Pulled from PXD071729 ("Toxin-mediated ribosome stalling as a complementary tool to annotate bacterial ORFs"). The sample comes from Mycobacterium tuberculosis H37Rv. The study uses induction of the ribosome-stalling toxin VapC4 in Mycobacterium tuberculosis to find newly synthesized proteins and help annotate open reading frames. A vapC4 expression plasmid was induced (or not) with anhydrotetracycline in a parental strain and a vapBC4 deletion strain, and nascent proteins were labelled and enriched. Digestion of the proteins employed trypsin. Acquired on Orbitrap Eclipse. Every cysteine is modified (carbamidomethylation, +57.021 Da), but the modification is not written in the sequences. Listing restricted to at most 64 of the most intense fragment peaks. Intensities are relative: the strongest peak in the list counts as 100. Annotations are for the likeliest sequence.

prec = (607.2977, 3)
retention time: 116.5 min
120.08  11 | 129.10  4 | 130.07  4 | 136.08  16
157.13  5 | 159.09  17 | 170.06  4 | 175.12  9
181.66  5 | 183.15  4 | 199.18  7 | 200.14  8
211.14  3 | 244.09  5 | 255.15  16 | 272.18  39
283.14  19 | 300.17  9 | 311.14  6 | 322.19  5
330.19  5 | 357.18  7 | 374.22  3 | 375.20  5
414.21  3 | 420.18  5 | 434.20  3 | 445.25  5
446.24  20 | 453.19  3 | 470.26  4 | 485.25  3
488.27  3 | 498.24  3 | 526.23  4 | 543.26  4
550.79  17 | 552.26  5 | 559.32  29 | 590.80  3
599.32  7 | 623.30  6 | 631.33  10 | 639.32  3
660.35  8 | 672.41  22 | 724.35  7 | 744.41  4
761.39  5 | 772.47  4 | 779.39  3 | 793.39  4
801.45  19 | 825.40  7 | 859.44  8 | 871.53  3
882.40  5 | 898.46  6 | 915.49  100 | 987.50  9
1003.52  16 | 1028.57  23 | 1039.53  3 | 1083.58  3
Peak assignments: [(283.14, "a2+"), (136.08, "imm Y"), (120.08, "imm F"), (175.12, "y1+"), (660.35, "y6-CH4SO+"), (825.40, "y7+"), (724.35, "y6+"), (623.30, "y5+"), (311.14, "b2+"), (882.40, "b7+"), (552.26, "y4+"), (761.39, "y7-CH4SO+"), (488.27, "y4-CH4SO+"), (453.19, "y3+"), (639.32, "y11-H2O++")]
Call: YFVDKNDLTTAVM(+15.99)MR [uncertain]; or YFVDKNDLTTAVMM(+15.99)R [uncertain]
The peaks do not settle the modification site.
Protein: Uncharacterized HTH-type transcriptional regulator Rv0472c (Rv0472c, P9WMD9)
Position in protein: 64-78
Observed mass: 1818.871 Da
Apparently also in the isolation window: WLNELIAAER, 2+, precursor 607.83. Ions: b2+ 300.17, y3+ 375.20, b3+ 414.21, y4+ 446.24, b4+ 543.26, y5+ 559.32, y6+ 672.41, y7+ 801.45, y8+ 915.49, y9+ 1028.57